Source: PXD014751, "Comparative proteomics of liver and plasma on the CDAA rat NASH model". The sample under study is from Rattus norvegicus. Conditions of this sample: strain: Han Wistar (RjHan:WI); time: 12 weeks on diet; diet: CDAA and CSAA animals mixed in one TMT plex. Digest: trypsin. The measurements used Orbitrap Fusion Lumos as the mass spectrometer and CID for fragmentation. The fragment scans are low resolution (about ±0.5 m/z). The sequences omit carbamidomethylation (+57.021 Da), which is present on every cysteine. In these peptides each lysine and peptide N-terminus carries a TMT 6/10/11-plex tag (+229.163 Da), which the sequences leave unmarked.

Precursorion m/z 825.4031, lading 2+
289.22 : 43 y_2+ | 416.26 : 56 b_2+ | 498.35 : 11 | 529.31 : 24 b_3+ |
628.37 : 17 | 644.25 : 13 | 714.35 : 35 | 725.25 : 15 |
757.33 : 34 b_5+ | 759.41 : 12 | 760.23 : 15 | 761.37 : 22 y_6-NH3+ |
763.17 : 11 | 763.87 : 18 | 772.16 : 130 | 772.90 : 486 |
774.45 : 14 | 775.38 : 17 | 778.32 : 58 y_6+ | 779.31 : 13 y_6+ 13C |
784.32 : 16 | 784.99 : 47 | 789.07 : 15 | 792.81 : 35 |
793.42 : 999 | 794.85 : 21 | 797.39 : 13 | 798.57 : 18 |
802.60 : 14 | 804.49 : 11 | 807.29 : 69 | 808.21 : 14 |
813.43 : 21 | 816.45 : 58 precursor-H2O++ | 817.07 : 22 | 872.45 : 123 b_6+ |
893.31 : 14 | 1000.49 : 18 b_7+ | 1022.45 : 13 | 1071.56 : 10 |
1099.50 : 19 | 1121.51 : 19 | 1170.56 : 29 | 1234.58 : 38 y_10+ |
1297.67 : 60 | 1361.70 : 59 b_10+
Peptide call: ADIVEN(deam)QVM(ox)DNR (confidence 0.99)
Mods: deamidation on N6 and oxidation on M9
Calculated mass: 1648.7929 Da
Mass error: -0.8 ppm
Bond coverage: 6 of 11